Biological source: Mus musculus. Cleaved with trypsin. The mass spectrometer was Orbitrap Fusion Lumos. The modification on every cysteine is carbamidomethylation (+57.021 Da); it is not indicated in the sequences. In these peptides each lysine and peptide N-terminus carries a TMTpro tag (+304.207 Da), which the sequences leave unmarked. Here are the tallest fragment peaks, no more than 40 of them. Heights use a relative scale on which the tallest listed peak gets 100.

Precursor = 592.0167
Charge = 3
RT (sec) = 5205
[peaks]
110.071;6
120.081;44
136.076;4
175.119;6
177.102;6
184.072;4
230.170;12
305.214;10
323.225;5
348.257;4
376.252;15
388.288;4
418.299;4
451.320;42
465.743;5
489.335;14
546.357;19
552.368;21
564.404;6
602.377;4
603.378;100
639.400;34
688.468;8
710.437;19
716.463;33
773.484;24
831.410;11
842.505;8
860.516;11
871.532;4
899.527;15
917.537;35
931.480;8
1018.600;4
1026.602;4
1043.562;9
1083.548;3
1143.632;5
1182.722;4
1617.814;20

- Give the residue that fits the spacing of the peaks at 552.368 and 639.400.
  Gap 87.032: serine (S), residue mass 87.032.

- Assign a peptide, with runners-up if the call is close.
  ALGGLGSGFASTK
Estimated probability: 0.99

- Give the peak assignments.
  603.378 b4+, 120.081 imm(F), 451.320 y1+, 917.537 b8+, 639.400 y3+, 716.463 b5+, 773.484 b6+, 552.368 y2+, 546.357 b3+, 710.437 y4+, 376.252 b1+, 899.527 b8-H2O+, 489.335 b2+, 860.516 b7+, 305.214 cleaved tag, 842.505 b7-H2O+, 688.468 a5+, 348.257 a1+

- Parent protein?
  Multifunctional protein CAD (Cad, B2RQC6), residues 559 to 571.